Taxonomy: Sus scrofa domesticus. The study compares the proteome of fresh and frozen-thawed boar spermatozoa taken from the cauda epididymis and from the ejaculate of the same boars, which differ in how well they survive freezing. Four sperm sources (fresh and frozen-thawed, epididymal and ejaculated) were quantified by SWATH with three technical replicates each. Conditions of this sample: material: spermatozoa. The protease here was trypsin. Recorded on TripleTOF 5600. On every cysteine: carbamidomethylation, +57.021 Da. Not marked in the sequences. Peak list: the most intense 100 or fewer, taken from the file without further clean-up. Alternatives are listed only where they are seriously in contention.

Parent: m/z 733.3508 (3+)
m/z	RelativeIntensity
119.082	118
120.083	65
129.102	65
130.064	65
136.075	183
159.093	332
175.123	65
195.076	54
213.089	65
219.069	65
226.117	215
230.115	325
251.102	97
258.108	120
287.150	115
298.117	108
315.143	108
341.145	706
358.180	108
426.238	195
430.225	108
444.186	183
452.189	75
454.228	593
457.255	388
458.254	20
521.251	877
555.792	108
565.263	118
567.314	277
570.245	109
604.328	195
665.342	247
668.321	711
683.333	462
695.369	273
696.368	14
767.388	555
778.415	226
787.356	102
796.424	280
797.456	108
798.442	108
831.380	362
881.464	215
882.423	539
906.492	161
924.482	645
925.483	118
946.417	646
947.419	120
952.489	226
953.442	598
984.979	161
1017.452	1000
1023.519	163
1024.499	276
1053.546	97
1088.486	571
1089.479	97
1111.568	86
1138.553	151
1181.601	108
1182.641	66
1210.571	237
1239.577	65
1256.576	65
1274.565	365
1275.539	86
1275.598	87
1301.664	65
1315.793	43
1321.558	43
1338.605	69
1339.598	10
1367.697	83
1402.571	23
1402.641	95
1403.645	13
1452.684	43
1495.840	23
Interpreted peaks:
immonium F 120.083
immonium Y 136.075
immonium W 159.093
b2-NH3 213.089
b2 230.115
internal-AAD 258.108
internal-PQD 341.145
internal-WAAD 444.186
internal-PQDL 454.228
y5-CH4SO 457.255
y5-CH4SO 13C 458.254
y5 521.251
internal-PQDLI 567.314
y6 668.321
b6 683.333
y7-CH4SO 767.388
b7-H2O 778.415
b7 796.424
y7 831.380
b8 924.482
b8 13C 925.483
y8 946.417
y8 13C 947.419
y17^2 984.979
y9 1017.452
y10 1088.486
b10 1181.601
y11-CH4SO 1210.571
y11 1274.565
y12 1402.641
y12 13C 1403.645
Peptide: TQPQDLIQWAADYFGAM(ox)AR (0.99)
Modified residues: oxidation on M17
Formula: C98H144N26O30S
Bond coverage: 10 of 18
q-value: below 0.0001
Source protein: Rhophilin associated tail protein 1 (ROPN1, I3LT05)
Protein positions: 28-46
Organism: Sus scrofa
Measured neutral mass: 2197.031 Da